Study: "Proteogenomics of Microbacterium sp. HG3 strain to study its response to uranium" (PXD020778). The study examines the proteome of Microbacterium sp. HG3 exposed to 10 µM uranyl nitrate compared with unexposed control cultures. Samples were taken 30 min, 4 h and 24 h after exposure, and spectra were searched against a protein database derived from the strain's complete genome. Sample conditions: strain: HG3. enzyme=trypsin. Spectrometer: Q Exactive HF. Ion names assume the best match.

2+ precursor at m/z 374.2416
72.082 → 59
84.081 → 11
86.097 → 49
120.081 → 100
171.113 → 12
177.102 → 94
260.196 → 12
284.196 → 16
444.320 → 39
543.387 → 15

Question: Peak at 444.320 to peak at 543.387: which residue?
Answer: A difference of 99.067 is observed; it matches valine (V), residue mass 99.068.

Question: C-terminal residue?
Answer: It is lysine (K).

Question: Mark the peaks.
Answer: 260.196 y2, 444.320 y4, 543.387 y5, 177.102 a2, 171.113 internal VA, 284.196 internal VAL, 72.082 immonium V, 84.081 immonium K-NH3, 86.097 immonium L/I, 120.081 immonium F

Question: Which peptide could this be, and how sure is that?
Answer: GFVALIK
Estimated probability: 0.98

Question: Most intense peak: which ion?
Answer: The ion at m/z 120.081 is immonium F, corresponding to the immonium ion of phenylalanine.

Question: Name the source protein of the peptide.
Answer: Cation:dicarboxylase symporter family transporter (PWF71_09665, A0AAJ5SL49, Microbacterium maritypicum), residues 58 to 64 (shared; other genes: 2).